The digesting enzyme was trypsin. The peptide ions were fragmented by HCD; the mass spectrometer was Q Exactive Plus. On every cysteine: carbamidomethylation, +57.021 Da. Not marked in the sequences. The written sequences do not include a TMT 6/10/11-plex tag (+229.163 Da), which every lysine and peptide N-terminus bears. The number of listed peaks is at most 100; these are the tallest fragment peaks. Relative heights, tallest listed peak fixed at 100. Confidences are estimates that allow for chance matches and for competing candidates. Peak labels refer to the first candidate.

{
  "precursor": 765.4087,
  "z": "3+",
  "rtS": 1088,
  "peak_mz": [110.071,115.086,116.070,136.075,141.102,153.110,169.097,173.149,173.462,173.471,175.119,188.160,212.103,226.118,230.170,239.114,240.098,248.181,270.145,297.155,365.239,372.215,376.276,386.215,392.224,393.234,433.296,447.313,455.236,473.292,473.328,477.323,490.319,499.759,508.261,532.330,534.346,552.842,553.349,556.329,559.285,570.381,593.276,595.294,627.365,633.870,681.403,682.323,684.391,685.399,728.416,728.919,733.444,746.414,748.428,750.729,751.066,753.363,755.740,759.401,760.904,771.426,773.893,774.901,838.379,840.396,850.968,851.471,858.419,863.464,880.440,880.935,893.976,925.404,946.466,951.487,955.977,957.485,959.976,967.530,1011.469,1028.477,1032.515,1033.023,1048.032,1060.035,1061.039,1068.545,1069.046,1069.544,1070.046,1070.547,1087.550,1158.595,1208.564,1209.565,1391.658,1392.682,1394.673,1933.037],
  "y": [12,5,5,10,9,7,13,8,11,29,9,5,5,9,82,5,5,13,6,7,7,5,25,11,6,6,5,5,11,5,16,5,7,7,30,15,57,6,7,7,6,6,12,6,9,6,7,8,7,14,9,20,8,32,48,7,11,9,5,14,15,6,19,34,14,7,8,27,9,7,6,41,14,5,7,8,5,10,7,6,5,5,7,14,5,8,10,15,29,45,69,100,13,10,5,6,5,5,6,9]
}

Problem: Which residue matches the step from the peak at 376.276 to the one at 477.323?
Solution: The match is threonine (T): gap 101.047, residue mass 101.048.

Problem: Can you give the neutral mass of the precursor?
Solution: Evaluating 3 × (m/z − 1.00728) gives 2293.204 Da.

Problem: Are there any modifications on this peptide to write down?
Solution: Yes. What should be reported: deamidation on N12.

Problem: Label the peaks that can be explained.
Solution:
mz,ion
376.276,y1
477.323,y2
534.346,y3
746.414,y5
633.870,y7^2
684.391,y8^2
771.426,y10^2
893.976,y13^2
951.487,y14^2
393.234,b1
508.261,b2
595.294,b3
682.323,b4
753.363,b5
840.396,b6
1028.477,b8
774.901,b10^2
880.935,b12^2
959.976,b14^2
728.416,y5-H2O
365.239,a1
759.401,p-H2O^3
627.365,int(KPN[Deamidated]G)
136.075,immonium Y
230.170,cleaved tag

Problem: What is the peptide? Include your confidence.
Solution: YDSSASSTYKPN[Deamidated]GTK
Assignment confidence: 0.99
Runners-up: none found

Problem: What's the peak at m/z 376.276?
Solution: The peak at m/z 376.276 is assigned to y1, which represents the last residue (K), charge 1+.